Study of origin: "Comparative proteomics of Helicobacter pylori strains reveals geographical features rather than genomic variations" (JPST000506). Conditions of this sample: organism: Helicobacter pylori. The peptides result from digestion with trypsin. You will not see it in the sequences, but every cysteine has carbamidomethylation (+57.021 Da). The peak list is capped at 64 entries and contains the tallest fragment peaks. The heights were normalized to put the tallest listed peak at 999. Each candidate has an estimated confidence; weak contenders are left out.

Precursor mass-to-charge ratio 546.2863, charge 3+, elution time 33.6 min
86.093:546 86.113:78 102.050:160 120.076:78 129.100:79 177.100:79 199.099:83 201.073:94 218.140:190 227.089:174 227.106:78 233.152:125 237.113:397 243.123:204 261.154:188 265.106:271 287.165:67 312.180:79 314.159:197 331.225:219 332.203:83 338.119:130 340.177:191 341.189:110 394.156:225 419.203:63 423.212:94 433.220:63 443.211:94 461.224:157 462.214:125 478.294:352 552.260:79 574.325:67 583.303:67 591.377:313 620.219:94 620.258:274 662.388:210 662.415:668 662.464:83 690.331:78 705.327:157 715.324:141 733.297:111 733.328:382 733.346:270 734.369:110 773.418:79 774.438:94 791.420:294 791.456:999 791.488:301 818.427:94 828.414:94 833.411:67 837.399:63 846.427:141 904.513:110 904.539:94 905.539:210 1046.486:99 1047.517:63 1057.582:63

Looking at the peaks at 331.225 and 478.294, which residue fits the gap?
The gap comes to 147.069. The residue that fits is phenylalanine (F), residue mass 147.068.

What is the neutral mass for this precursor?
(m/z − 1.00728) × 3 = 1635.837 Da.

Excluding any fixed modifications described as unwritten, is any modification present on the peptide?
Nope.

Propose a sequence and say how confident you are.
TYEPEILEALFIAK (prob. 0.99)

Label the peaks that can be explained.
- imm. L/I, 86.093
- y1-H2O, 129.100
- y3, 331.225
- b3, 394.156
- y4, 478.294
- y5, 591.377
- b5, 620.258
- y6, 662.415
- b6-H2O, 715.324
- b6, 733.346
- y7-NH3, 774.438
- y7, 791.456
- b7-H2O, 828.414
- b7, 846.427
- y8, 904.539
- b9, 1046.486

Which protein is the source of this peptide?
Pyridoxine 5'-phosphate synthase (pdxJ, O26102, Helicobacter pylori), residues 19 to 32.

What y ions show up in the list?
y3, y4, y5, y6, y7 and y8.

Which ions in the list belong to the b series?
b3, b5, b6, b7 and b9.